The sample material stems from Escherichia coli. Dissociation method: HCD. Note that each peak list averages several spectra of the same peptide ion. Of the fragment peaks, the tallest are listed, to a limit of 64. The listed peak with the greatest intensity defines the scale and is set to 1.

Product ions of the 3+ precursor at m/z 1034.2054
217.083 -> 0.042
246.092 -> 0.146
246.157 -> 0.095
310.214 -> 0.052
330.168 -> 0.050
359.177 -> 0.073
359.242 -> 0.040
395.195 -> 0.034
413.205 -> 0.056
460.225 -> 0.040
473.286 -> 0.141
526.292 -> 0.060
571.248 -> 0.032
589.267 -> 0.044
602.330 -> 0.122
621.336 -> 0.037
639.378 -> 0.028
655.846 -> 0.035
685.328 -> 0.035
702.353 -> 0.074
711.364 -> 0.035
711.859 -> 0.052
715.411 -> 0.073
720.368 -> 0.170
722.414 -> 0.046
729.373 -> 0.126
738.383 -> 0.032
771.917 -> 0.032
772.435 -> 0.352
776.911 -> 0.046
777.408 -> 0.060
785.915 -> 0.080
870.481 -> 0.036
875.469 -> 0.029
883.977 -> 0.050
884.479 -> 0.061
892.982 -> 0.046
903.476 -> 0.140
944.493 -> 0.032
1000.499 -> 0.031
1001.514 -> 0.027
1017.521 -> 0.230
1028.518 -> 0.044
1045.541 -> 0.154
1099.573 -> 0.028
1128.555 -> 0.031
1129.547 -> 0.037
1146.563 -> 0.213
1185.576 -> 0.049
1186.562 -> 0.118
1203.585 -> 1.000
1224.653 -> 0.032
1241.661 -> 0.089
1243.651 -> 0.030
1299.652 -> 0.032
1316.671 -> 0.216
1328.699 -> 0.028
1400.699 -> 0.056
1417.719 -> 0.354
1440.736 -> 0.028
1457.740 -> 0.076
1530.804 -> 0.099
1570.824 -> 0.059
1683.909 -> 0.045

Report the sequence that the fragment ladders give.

A neutral mass of 3099.594 Da follows from the precursor at m/z 1034.2054 with charge 3+.

y-ion ladder, read starting at the C-terminus, from H2O plus a proton (19.018):
y2 246.157: +227.139 = maybe A + R, or L/I + N, or Q + V; order not shown
y3 359.242: +113.085 = L/I
y4 473.286: +114.044 = N
y5 602.330: +129.044 = E
y6 715.411: +113.081 = L/I
y7 772.435: +57.024 = G
y8 903.476: +131.041 = M
y9 1017.521: +114.045 = N
y10 1146.563: +129.042 = E
y11 1203.585: +57.022 = G
y12 1316.671: +113.086 = L/I
y13 1417.719: +101.048 = T
y14 1530.804: +113.085 = L/I
What is left from the last y ion to MH+: 1569.80 = a gap (residues unknown)

b ions in order from the N-terminus, measured from a proton (1.007):
b2 246.092: +245.085 = maybe M + N; order not shown
b3 359.177: +113.085 = L/I
b4 460.225: +101.048 = T
b5 589.267: +129.042 = E
b6 702.353: +113.086 = L/I
b8 944.493: +242.140 = maybe E + L/I, or K + N; order not shown
b9 1045.541: +101.048 = T
b11 1241.661: +196.120 = maybe P + V; order not shown
b12 1328.699: +87.038 = S
b13 1457.740: +129.041 = E
b14 1570.824: +113.084 = L/I
b15 1683.909: +113.085 = L/I

Result: (245.085 Da)LTEL(242.140 Da)T(196.120 Da)SELLTLGENMGLENL(227.139 Da), incomplete where a mass is shown. Read L as L or I.

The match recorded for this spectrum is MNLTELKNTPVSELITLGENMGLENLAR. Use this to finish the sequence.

MN weighs 245.083, for the gap of 245.085.
KN weighs 242.138, for the gap of 242.140.
PV weighs 196.121, for the gap of 196.120.
AR weighs 227.138, for the gap of 227.139.
Total: 3099.594 Da calculated, 3099.594 Da from the precursor.

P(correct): 99%
Ions assigned:
- 246.157: y2
- 359.242: y3
- 473.286: y4
- 602.330: y5
- 715.411: y6
- 772.435: y7
- 903.476: y8
- 1017.521: y9
- 1146.563: y10
- 1203.585: y11
- 1316.671: y12
- 1417.719: y13
- 1530.804: y14
- 246.092: b2
- 359.177: b3
- 460.225: b4
- 589.267: b5
- 702.353: b6
- 944.493: b8
- 1045.541: b9
- 1241.661: b11
- 621.336: b11++
- 1328.699: b12
- 1457.740: b13
- 729.373: b13++
- 1570.824: b14
- 785.915: b14++
- 1683.909: b15
- 892.982: b16++
- 1099.573: b20++
- 1000.499: y9-NH3
- 1128.555: y10-H2O
- 1129.547: y10-NH3
- 1185.576: y11-H2O
- 1186.562: y11-NH3
- 1299.652: y12-NH3
- 1400.699: y13-NH3
- 685.328: b6-NH3
- 655.846: b12-H2O++
- 720.368: b13-H2O++
- 776.911: b14-H2O++
- 777.408: b14-NH3++
- 883.977: b16-H2O++
- 217.083: int(SE)
- 330.168: int(SEL)
- 413.205: int(PVSE)
- 526.292: int(PVSEL)
- 639.378: int(PVSELI)
- 884.479: b16-H2O++ isotope
- 1001.514: y9-NH3 isotope